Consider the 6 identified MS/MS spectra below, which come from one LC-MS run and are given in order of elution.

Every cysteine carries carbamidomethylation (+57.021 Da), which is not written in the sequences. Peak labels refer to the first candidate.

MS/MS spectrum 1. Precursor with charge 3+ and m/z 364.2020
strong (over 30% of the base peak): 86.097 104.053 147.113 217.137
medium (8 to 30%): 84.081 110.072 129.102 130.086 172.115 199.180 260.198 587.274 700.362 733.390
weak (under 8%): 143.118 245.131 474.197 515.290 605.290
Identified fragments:
147.113,y1 +K
260.198,y2 +I
733.390,y6
245.131,b2 +ML
129.102,y1-H2O
130.086,y1-NH3
217.137,a2
474.197,internal-SDRD
84.081,imm K-NH3
86.097,imm L/I
104.053,imm M
Interpretation: MLLSDRDIK, firm, 98%
Modifications: none; Chemical formula: C46H83N13O15S; Theoretical neutral mass: 1089.5852 Da; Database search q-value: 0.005; Residues whose order the peaks leave open: M1-L2, S4-D7

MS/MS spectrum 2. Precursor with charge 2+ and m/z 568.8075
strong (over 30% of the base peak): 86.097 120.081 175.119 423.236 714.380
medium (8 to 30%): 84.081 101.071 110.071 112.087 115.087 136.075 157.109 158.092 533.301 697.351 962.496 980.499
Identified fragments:
175.119,y1 +R
423.236,y3 +FT
980.499,y8
714.380,b6
962.496,b8 +FT
157.109,y1-H2O
158.092,y1-NH3
697.351,b6-NH3
86.097,imm L/I
112.087,imm R-NH3
120.081,imm F
Interpretation: RISLEDFTR, good, 90%
Modifications: none; Chemical formula: C49H81N15O16; Theoretical neutral mass: 1135.5986 Da; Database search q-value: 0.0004; Residues whose order the peaks leave open: I2-D6, F7-T8

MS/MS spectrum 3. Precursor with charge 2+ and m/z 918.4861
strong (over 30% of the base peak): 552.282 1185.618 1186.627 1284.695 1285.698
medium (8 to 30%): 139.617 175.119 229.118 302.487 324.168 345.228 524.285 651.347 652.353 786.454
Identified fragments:
175.119,y1 +R
345.228,y3 +GL
786.454,y7
1185.618,y11
1284.695,y12 +V
229.118,b2 +VE
552.282,b5 +VSH
651.347,b6 +V
524.285,a5
324.168,internal-VSH
1186.627,y11 iso1
Interpretation: VEVSHVGLNDNVVEGLR, good, 90%
Modifications: none; Chemical formula: C78H130N24O27; Theoretical neutral mass: 1834.9537 Da; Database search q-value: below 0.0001; Residues whose order the peaks leave open: V1-E2, V3-H5, G7-D10, N11-E14, G15-L16

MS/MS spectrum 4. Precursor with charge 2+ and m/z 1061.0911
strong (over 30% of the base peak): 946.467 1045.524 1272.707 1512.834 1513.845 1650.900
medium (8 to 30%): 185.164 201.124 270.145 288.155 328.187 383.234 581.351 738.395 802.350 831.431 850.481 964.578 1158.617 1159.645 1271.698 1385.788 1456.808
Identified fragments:
831.431,y8
946.467,y9 +D
1045.524,y10 +V
1158.617,y11 +I
1271.698,y12 +L
1512.834,y15 +GAL
201.124,b2 +SL
288.155,b3 +S
850.481,b9
270.145,b3-H2O
383.234,b4-H2O
328.187,internal-IVD
Interpretation: SLSLAHGALLIVDEIQTGAGR, good, 90%
Modifications: none; Chemical formula: C92H157N27O30; Theoretical neutral mass: 2120.1590 Da; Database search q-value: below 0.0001; Residues whose order the peaks leave open: S1-L2, L4-H6, G7-L9, E14-R21

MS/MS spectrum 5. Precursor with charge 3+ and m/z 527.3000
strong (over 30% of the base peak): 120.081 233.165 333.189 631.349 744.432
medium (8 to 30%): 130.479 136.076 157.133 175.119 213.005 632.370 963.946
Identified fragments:
175.119,y1 +R
333.189,y3 +SA
631.349,y6 +GQL
744.432,y7 +I
233.165,a2
120.081,imm F
136.076,imm Y
Interpretation: FIAIEYVIGQLSAR, good, 90%
Modifications: none; Chemical formula: C74H118N18O20; Theoretical neutral mass: 1578.8770 Da; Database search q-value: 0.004; Residues whose order the peaks leave open: F1-V7, G9-L11, S12-A13

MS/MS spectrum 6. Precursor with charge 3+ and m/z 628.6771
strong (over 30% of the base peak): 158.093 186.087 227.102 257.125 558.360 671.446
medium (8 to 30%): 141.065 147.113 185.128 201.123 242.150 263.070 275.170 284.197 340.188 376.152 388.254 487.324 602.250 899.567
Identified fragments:
147.113,y1 +K
275.170,y2 +Q
388.254,y3 +L
487.324,y4 +V
558.360,y5 +A
671.446,y6 +I
186.087,b2 +NA
257.125,b3 +A
158.093,a2
185.128,internal-AI
227.102,internal-EP
242.150,internal-LQ
263.070,internal-M[Oxidation]D
284.197,internal-IAV
340.188,internal-IEP
376.152,internal-IM[Oxidation]D
602.250,internal-PEIM[Oxidation]D
Interpretation: NAAIEPEIM[Oxidation]DLIAVLQK, firm, 99%
Modifications: oxidation on M9; Chemical formula: C83H142N20O27S; Theoretical neutral mass: 1883.0074 Da; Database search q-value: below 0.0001; Residues whose order the peaks leave open: N1-A2, I4-L11

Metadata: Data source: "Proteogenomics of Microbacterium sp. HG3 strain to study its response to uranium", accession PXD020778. Sample: Microbacterium sp. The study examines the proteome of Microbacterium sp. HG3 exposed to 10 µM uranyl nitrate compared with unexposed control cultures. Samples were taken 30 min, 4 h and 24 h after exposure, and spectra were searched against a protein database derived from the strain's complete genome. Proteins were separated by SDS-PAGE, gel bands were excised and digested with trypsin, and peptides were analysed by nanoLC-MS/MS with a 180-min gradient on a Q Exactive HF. Experimental condition: strain: HG3. The proteins had been digested by trypsin. Instrument used: Q Exactive HF.